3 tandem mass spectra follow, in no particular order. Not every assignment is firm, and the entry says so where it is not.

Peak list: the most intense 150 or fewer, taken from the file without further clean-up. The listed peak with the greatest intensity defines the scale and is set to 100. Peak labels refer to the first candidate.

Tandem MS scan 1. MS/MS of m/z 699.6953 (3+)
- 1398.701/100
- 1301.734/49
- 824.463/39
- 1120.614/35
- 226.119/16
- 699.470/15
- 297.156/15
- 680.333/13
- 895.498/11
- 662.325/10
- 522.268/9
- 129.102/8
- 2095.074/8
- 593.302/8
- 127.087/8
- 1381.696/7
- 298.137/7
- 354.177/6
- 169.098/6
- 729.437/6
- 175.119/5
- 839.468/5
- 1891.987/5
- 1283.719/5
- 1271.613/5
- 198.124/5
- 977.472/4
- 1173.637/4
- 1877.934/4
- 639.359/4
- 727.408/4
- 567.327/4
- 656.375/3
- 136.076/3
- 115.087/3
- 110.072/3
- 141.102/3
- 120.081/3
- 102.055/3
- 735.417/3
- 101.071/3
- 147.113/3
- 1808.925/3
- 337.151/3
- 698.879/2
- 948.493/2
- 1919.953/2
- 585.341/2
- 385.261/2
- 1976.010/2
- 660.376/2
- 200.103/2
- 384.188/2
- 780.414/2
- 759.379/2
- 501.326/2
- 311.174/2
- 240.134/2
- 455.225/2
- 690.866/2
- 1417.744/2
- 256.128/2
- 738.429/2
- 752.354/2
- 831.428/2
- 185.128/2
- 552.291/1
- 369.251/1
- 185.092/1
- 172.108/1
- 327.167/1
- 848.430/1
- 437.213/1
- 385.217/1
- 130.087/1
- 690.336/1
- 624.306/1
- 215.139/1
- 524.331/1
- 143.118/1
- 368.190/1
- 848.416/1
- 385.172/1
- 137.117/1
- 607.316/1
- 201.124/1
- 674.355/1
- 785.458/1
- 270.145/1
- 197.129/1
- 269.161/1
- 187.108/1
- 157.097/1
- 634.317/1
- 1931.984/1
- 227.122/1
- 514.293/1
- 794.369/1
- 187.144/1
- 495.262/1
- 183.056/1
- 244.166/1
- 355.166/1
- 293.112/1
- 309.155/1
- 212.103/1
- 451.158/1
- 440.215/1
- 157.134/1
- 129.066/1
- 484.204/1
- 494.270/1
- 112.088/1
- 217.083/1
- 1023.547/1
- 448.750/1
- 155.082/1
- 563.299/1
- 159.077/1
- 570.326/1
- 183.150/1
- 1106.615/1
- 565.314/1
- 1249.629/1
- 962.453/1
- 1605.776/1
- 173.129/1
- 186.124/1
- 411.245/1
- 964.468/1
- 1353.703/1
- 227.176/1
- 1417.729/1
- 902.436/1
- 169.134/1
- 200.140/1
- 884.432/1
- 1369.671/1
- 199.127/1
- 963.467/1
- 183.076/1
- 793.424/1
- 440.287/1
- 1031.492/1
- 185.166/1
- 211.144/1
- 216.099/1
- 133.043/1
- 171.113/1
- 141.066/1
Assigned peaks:
101.071	Q immonium
102.055	E immonium
112.088	R-NH3 immonium
127.087	a1
155.082	b1
175.119	y1
198.124	a2
199.127	a2 iso1
200.103	internal AAG
226.119	b2
227.122	b2 iso1
240.134	internal PAA
256.128	internal ASP
269.161	a3
297.156	b3
311.174	internal APAA
327.167	internal PAAS
354.177	b4
385.172	internal SPAE
385.261	y3
440.215	internal PAAAE
494.270	a6
514.293	y4
522.268	b6
552.291	y11-NH3^2
565.314	a7
567.327	y5-H2O
585.341	y5
593.302	b7
656.375	y6
662.325	b8-H2O
680.333	b8
727.408	y7
759.379	b9-H2O
824.463	y8
848.430	b10
895.498	y9
977.472	b11
1023.547	y10
1120.614	y11
1417.744	y14
Putative peptide: (+57.02)-PAAGPAASPAEPQAPAAAEPLR
Match probability: 0.75
Other contenders: something unlisted (confidence 0.25)

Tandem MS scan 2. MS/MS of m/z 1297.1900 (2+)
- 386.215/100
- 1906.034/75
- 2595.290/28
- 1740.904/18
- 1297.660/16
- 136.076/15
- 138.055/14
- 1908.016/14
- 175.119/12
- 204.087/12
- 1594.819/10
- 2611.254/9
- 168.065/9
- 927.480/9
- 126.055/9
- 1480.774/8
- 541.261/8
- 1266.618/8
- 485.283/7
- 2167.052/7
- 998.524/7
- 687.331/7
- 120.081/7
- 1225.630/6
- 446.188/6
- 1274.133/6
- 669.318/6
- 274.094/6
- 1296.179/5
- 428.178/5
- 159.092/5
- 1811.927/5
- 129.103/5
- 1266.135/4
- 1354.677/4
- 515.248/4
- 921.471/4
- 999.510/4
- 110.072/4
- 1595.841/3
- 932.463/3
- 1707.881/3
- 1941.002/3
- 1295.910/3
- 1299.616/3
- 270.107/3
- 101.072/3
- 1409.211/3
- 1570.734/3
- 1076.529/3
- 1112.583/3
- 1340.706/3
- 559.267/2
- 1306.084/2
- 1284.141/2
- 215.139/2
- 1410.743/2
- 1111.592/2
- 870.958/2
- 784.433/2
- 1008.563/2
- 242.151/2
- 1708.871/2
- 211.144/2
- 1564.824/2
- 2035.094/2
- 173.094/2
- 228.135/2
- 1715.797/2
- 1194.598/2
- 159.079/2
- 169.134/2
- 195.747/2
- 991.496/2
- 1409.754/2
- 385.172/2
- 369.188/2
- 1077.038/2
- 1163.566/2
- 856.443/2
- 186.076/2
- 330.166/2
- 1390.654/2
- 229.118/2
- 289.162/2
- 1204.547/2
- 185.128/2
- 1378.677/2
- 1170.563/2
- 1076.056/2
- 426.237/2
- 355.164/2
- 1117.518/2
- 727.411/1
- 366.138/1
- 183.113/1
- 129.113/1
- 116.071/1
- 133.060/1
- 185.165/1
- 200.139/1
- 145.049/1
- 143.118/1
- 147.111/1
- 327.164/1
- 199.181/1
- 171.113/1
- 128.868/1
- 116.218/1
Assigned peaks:
101.072	Q immonium
129.113	R immonium
173.094	b2
175.119	y1
185.128	internal AI
200.139	internal LN-CO
215.139	internal TL
228.135	internal LN
229.118	internal DI
242.151	internal IQ
289.162	y3
327.164	internal QPT
369.188	y4-NH3
386.215	y4
426.237	internal PTLN
428.178	b5-H2O
446.188	b5
485.283	y5
541.261	b6-H2O
559.267	b6
669.318	b7-H2O
687.331	b7
727.411	y7
856.443	y8
927.480	y9
998.524	b10
1008.563	y20-H2O^2
1111.592	y11
1225.630	y12
1409.754	y14
1594.819	b16
1906.034	y19
Putative peptide: TATGDIQPTLNAIANLAAEELVPGGR as its M+1 isotope
Match probability: 0.99
Calculated monoisotopic mass: 2591.3555 Da
Order taken from the database: T1-A2, T3-D5, P8-L10, N11-A12, I13-A14, E20-L21

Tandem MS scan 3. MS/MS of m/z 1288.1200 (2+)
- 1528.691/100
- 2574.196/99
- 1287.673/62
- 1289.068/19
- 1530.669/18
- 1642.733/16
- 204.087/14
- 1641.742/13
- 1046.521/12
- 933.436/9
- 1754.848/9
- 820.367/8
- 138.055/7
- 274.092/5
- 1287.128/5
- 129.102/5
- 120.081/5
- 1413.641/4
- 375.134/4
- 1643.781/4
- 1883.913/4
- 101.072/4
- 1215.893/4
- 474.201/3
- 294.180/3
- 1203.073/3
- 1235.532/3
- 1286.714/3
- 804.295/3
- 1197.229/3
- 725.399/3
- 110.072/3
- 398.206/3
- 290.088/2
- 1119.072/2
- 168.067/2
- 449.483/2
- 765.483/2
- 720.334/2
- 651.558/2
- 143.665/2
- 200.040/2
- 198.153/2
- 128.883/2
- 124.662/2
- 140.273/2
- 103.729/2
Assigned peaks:
101.072	Q immonium
120.081	F immonium
129.102	y1-H2O
294.180	y2
375.134	internal ADGM
474.201	b5
725.399	y6
804.295	internal PC(+57.02)EEC(+57.02)K
820.367	b9
933.436	b10
1046.521	b11
1413.641	y11-H2O
1528.691	y12
1641.742	y13
1642.733	y13 iso1
1754.848	y14
2574.196	precursor
Putative peptide: VADGMAFGALLPC(+57.02)EEC(+57.02)KGQFVFK as its M+1 isotope
Match probability: 0.90
Calculated monoisotopic mass: 2573.2117 Da
Source protein: Poly [ADP-ribose] polymerase 1 (PARP1, P26446)
Position in protein: 282-304
Order taken from the database: V1-M5, A6-A9, P12-K17, G18-V21, F22-K23

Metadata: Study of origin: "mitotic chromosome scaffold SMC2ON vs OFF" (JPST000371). The biological source of the sample is Gallus gallus. The peptides result from digestion with trypsin. These spectra were measured on LTQ Orbitrap Velos.